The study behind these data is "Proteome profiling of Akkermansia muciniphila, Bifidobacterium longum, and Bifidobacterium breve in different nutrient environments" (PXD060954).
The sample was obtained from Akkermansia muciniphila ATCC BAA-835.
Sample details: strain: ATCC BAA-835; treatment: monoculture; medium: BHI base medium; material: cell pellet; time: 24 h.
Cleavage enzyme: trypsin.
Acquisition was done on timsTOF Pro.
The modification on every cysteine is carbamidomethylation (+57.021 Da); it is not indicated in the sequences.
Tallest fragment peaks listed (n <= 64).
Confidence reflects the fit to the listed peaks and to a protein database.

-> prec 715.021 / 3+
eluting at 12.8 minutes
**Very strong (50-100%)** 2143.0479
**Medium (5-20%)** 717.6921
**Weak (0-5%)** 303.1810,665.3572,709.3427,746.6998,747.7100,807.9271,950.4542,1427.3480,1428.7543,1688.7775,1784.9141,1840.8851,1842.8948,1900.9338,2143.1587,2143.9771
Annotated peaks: 303.1810 is y2, 709.3427 is parent-NH3^3+, 950.4542 is y17^2+, 1784.9141 is y16, 1840.8851 is b17, 2143.0479 is parent
Best candidate: DKDGNWVTSVRPTTPADQR
Confidence in the match: low
Precursor neutral mass: 2142.041 Da